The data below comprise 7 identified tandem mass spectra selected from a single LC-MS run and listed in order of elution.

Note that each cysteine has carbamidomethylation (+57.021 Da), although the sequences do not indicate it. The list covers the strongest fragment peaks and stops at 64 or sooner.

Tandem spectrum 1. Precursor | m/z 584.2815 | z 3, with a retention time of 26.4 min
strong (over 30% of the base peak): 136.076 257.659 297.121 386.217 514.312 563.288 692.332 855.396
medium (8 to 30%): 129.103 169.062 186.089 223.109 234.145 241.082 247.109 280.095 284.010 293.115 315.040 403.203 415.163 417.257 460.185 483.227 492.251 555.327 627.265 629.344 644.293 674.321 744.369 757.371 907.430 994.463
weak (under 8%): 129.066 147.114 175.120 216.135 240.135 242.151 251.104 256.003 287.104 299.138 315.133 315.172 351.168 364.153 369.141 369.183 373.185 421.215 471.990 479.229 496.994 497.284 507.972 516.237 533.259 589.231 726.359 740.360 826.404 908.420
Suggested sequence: KEEEQLSYDDPNRK
ID confidence: 99%
Competing matches: none
Precursor mass error: +3.3 ppm | Backbone bonds with an ion: 9 of 13 | Stretches of unproven order: K1-E4, N12-R13
Ion assignments:
mz,ion
147.114,y1
417.257,y3
514.312,y4
257.659,y4 2+
629.344,y5
315.172,y5 2+
744.369,y6
907.430,y7
994.463,y8
516.237,b4
644.293,b5
757.371,b6
129.103,y1-H2O
497.284,y4-NH3
726.359,y6-H2O
674.321,y11-NH3 2+
240.135,b2-H2O
369.183,b3-H2O
627.265,b5-NH3
740.360,b6-NH3
826.404,b7-H2O
492.251,int QLSY
136.076,Y immonium

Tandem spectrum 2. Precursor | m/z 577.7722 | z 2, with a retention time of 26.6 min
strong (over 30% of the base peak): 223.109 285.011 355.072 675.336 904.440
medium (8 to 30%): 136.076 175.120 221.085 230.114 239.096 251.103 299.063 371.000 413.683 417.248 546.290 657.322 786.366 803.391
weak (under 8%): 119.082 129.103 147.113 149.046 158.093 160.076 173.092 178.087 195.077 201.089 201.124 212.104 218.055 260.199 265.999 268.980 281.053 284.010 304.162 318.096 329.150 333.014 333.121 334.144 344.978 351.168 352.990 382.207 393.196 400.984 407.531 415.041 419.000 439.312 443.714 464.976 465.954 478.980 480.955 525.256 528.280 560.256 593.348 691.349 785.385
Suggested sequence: SYTQEELER
ID confidence: 99%
Competing matches: none
Precursor mass error: +4.1 ppm | Backbone bonds with an ion: 7 of 8 | Stretches of unproven order: S1-Y2
Ion assignments:
mz,ion
175.120,y1
304.162,y2
417.248,y3
546.290,y4
675.336,y5
803.391,y6
904.440,y7
251.103,b2
158.093,y1-NH3
528.280,y4-H2O
657.322,y5-H2O
785.385,y6-H2O
786.366,y6-NH3
393.196,y6-H2O 2+
443.714,y7-H2O 2+
525.256,y8-H2O 2+
334.144,b3-H2O
223.109,a2
212.104,int TQ-H2O
230.114,int TQ
136.076,Y immonium

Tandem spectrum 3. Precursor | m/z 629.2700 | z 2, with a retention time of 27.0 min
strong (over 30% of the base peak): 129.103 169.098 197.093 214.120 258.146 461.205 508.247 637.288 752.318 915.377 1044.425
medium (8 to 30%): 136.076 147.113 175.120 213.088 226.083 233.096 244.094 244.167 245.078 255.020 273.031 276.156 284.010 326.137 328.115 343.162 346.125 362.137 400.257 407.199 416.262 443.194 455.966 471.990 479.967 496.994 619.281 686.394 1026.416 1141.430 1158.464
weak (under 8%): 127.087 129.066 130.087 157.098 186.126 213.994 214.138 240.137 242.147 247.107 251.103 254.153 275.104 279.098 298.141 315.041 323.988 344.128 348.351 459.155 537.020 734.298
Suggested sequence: VNEYDETMEK
ID confidence: 99%
Competing matches: none
Precursor mass error: +1.9 ppm | Backbone bonds with an ion: 9 of 9 | Stretches of unproven order: none
Ion assignments:
mz,ion
147.113,y1
276.156,y2
407.199,y3
508.247,y4
637.288,y5
752.318,y6
915.377,y7
1044.425,y8
1158.464,y9
214.120,b2
343.162,b3
129.103,y1-H2O
130.087,y1-NH3
258.146,y2-H2O
619.281,y5-H2O
734.298,y6-H2O
1026.416,y8-H2O
1141.430,y9-NH3
197.093,b2-NH3
326.137,b3-NH3
186.126,a2
226.083,int NE-H2O
233.096,int TM
244.094,int NE
245.078,int DE
251.103,int YD-CO
279.098,int YD
328.115,int DET-H2O
344.128,int ETM-H2O
346.125,int DET
362.137,int ETM
136.076,Y immonium

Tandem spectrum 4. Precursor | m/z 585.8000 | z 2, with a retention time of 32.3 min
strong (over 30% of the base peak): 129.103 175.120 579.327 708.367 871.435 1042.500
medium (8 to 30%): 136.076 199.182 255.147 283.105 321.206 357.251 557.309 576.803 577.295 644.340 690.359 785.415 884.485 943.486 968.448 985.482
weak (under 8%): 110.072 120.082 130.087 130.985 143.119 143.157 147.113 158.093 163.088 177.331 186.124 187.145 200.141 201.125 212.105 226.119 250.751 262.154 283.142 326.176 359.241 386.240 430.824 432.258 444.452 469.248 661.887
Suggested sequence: KGNYEFGISR
ID confidence: 99%
Competing matches: none
Precursor mass error: +2.2 ppm | Backbone bonds with an ion: 8 of 9 | Stretches of unproven order: G7-I8
Ion assignments:
mz,ion
175.120,y1
262.154,y2
432.258,y4
579.327,y5
708.367,y6
871.435,y7
985.482,y8
1042.500,y9
186.124,b2
158.093,y1-NH3
690.359,y6-H2O
968.448,y8-NH3
283.142,b3-NH3
576.803,p-H2O 2+
577.295,p-NH3 2+
201.125,int IS
120.082,F immonium
136.076,Y immonium

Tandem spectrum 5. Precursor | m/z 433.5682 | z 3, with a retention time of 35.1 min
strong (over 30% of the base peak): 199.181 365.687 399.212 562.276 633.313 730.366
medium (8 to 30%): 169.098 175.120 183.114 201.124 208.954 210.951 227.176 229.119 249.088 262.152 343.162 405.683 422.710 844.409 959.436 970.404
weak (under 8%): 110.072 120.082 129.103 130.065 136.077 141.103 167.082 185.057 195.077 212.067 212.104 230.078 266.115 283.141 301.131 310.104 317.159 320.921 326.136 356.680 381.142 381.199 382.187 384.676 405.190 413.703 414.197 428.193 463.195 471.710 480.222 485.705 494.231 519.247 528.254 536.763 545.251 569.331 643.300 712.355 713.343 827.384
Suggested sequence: LLLDNPAYHSR
ID confidence: 99%
Competing matches: none
Precursor mass error: +3.8 ppm | Backbone bonds with an ion: 9 of 10 | Stretches of unproven order: none
Ion assignments:
mz,ion
175.120,y1
262.152,y2
399.212,y3
562.276,y4
633.313,y5
317.159,y5 2+
730.366,y6
365.687,y6 2+
844.409,y7
422.710,y7 2+
959.436,y8
480.222,y8 2+
536.763,y9 2+
227.176,b2
569.331,b5
381.199,y3-H2O
382.187,y3-NH3
545.251,y4-NH3
712.355,y6-H2O
713.343,y6-NH3
356.680,y6-H2O 2+
827.384,y7-NH3
413.703,y7-H2O 2+
414.197,y7-NH3 2+
471.710,y8-NH3 2+
528.254,y9-NH3 2+
199.181,a2
141.103,int PA-CO
169.098,int PA
201.124,int LD-CO
212.104,int NP
229.119,int LD
230.078,int DN
283.141,int NPA
301.131,int YH
343.162,int LDN
110.072,H immonium
136.077,Y immonium

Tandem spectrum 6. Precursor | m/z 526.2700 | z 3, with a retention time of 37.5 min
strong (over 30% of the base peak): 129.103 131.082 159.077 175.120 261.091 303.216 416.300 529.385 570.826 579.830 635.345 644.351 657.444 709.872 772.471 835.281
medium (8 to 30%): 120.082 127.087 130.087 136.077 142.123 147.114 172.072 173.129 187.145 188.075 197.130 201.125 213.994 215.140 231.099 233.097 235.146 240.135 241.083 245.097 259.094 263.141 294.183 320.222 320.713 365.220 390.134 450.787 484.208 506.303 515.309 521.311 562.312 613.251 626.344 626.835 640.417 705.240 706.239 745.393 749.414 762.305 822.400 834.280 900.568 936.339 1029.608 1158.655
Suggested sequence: SAMEEEKDQLIKR
ID confidence: 90%
Competing matches: none
Precursor mass error: -2.8 ppm | Backbone bonds with an ion: 12 of 12 | Stretches of unproven order: none
Ion assignments:
mz,ion
175.120,y1
303.216,y2
416.300,y3
529.385,y4
657.444,y5
772.471,y6
900.568,y7
450.787,y7 2+
1029.608,y8
515.309,y8 2+
1158.655,y9
579.830,y9 2+
644.351,y10 2+
709.872,y11 2+
745.393,y12 2+
159.077,b2
640.417,y5-NH3
320.713,y5-NH3 2+
506.303,y8-H2O 2+
570.826,y9-H2O 2+
635.345,y10-H2O 2+
131.082,a2
231.099,int EE-CO
233.097,int ME-CO
241.083,int EE-H2O
259.094,int EE
261.091,int ME
390.134,int MEE

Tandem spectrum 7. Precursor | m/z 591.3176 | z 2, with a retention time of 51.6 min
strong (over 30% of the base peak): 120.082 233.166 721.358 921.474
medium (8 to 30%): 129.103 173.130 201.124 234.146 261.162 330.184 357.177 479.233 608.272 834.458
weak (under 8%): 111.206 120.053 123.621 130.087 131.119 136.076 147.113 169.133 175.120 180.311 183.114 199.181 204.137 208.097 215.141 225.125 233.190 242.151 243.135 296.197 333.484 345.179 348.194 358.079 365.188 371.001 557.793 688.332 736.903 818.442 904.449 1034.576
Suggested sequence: FLSLLENMSK
ID confidence: 99%
Competing matches: none
Precursor mass error: +3.8 ppm | Backbone bonds with an ion: 8 of 9 | Stretches of unproven order: F1-L2
Ion assignments:
mz,ion
147.113,y1
234.146,y2
365.188,y3
479.233,y4
608.272,y5
721.358,y6
921.474,y8
261.162,b2
348.194,b3
129.103,y1-H2O
130.087,y1-NH3
904.449,y8-NH3
330.184,b3-H2O
233.166,a2
173.130,int LS-CO
183.114,int LS-H2O
201.124,int LS
215.141,int LE-CO
225.125,int LE-H2O
243.135,int LE
357.177,int LEN
120.082,F immonium

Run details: The sample under study is from Homo sapiens. The peptide ions were fragmented by HCD.